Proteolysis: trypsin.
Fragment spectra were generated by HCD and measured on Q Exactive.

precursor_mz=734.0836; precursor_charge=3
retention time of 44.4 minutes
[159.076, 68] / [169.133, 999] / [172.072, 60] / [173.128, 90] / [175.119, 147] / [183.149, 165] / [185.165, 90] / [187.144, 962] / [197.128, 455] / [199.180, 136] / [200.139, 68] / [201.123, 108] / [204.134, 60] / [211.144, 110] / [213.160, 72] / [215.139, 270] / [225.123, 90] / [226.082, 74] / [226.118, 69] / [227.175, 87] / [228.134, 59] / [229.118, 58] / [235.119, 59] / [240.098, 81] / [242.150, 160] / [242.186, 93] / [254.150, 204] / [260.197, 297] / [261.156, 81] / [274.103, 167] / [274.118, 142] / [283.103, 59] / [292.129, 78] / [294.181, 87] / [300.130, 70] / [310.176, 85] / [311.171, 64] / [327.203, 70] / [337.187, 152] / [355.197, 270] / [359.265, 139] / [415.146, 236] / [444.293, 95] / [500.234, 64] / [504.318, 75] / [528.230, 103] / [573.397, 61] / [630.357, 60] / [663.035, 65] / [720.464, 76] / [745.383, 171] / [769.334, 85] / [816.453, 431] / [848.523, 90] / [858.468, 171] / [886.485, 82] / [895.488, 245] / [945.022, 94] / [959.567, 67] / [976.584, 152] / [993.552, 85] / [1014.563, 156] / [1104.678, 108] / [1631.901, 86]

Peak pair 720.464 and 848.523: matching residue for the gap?
Difference 128.059, in line with glutamine (Q) (residue mass 128.059).

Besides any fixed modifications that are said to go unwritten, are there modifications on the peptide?
No.

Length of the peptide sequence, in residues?
A total of 20 residues.

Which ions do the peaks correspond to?
int GT = 159.076 | int LP-CO = 183.149 | int LV-CO = 185.165 | a2 = 187.144 | b2-H2O = 197.128 | int DI-CO = 201.123 | int LP = 211.144 | int LV = 213.160 | b2 = 215.139 | int DI = 229.118 | y2-H2O = 242.186 | int PVG = 254.150 | y2 = 260.197 | b3-H2O = 294.181 | int PVGT = 355.197 | y3 = 359.265 | int PSDD = 415.146 | int PSDDI = 528.230 | y5 = 573.397 | y6 = 720.464 | y14²⁺ = 816.453 | y7 = 848.523 | y15-NH3²⁺ = 858.468 | y16-H2O²⁺ = 886.485 | y16²⁺ = 895.488 | y17²⁺ = 945.022 | y8 = 976.584 | y18²⁺ = 993.552 | y9 = 1104.678 | y14 = 1631.901

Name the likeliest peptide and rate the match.
TLPVGTPSDDIKQQFTLVLK [90%]

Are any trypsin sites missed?
The enzyme failed to cut after K12, giving a count of 1.

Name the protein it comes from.
Metallopeptidase (VSAL_I2990, B6EGV8), residues 412 to 431.